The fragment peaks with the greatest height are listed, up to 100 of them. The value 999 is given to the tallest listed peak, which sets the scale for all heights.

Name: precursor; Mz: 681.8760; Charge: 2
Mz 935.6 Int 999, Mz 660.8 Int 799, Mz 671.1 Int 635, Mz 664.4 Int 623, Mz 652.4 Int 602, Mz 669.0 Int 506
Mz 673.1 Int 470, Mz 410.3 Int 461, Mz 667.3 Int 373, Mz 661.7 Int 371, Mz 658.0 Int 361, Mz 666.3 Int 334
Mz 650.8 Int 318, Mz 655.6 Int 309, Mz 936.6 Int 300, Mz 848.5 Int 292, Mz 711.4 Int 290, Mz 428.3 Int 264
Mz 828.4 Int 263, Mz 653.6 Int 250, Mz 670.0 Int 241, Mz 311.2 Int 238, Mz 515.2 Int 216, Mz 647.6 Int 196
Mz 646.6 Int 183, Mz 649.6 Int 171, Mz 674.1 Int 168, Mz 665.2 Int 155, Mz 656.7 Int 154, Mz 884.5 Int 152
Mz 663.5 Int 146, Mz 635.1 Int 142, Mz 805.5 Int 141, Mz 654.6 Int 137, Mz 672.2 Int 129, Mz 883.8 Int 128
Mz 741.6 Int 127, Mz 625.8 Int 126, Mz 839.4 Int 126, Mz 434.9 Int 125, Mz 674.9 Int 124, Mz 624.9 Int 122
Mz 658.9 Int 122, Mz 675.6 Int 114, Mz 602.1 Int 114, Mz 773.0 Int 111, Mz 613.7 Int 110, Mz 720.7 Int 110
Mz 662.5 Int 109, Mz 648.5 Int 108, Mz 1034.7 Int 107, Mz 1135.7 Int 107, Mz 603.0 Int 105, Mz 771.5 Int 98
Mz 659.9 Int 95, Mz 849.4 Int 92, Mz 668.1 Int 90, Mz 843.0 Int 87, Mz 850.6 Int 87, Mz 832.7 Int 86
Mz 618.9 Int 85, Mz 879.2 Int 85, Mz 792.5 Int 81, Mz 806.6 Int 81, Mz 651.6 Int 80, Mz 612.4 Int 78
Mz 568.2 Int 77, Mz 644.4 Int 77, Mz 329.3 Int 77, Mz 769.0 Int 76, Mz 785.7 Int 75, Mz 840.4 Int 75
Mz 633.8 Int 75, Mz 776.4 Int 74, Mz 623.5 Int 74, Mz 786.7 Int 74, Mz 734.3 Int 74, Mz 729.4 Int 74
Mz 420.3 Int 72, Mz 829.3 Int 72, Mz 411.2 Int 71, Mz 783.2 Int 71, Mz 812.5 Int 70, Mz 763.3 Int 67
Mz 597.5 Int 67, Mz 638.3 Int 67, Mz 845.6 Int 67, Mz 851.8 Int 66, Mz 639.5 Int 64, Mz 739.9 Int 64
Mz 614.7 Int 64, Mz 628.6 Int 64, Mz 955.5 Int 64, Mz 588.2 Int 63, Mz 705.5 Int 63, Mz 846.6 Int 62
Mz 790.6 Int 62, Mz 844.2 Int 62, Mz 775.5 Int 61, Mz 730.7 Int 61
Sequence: [Carbamyl]-AITVSPVPFFNK
Probability: 0.85
Runners-up: n/a
Modifications: carbamylation on the N-terminus
Elemental formula: C65H99N15O17
Calculated mass: 1361.7343 Da
Error: +2.3 ppm
Explained intensity: 30%
Bond coverage: 8 of 11
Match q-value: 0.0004
Observed mass: 1361.737 Da
Marked peaks:
935.6,y8
652.4,y5
673.1,precursor-H2O++
410.3,b4-H2O
936.6,y8 isotope
848.5,y7
711.4,b7
428.3,b4
653.6,y5 isotope
311.2,b3-H2O
515.2,b5
624.9,y11++
1034.7,y9
1135.7,y10
849.4,y7 isotope
612.4,b6
329.3,b3
955.5,b9

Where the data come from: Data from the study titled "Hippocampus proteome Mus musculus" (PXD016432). Organism of origin: Mus musculus. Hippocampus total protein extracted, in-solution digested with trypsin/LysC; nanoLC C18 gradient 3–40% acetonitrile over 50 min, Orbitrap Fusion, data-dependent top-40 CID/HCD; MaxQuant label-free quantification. Digestion protease: trypsin. Instrument: Orbitrap Fusion ETD, CID. Low-resolution MS/MS; allow 0.5 m/z on fragment masses.